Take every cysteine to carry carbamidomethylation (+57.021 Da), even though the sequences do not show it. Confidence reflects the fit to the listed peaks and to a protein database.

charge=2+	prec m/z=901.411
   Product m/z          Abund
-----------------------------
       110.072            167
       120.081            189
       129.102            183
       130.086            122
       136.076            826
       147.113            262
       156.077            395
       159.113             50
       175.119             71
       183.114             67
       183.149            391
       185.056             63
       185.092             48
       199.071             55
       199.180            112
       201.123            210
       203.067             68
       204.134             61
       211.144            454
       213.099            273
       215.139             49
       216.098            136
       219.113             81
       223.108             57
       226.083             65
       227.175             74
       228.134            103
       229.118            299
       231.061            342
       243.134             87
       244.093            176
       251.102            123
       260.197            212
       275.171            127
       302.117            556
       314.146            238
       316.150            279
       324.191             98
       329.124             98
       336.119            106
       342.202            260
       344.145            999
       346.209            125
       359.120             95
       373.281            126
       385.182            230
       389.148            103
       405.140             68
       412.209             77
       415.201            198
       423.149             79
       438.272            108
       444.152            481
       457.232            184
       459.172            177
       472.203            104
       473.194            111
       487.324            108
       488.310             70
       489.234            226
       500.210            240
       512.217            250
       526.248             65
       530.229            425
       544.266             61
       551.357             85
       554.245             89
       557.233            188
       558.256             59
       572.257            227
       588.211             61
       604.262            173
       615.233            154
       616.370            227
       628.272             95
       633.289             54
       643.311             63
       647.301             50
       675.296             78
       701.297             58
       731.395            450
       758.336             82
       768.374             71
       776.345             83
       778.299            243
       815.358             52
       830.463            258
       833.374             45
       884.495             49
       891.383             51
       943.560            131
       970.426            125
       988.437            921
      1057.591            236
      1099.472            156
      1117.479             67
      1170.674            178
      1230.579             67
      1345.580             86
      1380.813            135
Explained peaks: 156.077 [y1], 213.099 [y2], 314.146 [y3], 385.182 [y4], 500.210 [y5], 615.233 [y6], 778.299 [y7], 891.383 [y8], 988.437 [y9], 1117.479 [y10], 1345.580 [y12], 231.061 [b2], 344.145 [b3], 457.232 [b4], 572.257 [b5], 970.426 [y9-18], 1099.472 [y10-18], 554.245 [b5-18], 203.067 [a2], 316.150 [a3], 342.202 [DII internal], 489.234 [PLYD internal], 604.262 [PLYDD internal], 675.296 [PLYDDA internal], 110.072 [imm(H)], 136.076 [imm(Y)]
Shortlist:
1) DDIIDLEPLYDDATGH 99%
Mods: none; Calculated mass: 1800.8054 Da; Explained intensity: 41%; Bond coverage: 14 of 15; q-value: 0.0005; Neutral mass: 1800.807 Da; Cleavage: one end was not made by the enzyme; Order not fixed by the main ion series: none

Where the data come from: Species listed for the study: Spodoptera frugiperda and Trichoplusia ni. The sample: strain: Sf21; material: cells; extract: tryptic peptides, high pH reversed-phase prefractionated; method: MaxQuant Andromeda peak list, HCD FTMS. Proteins were digested with trypsin. Note that fragments of known charge are reported as if singly charged.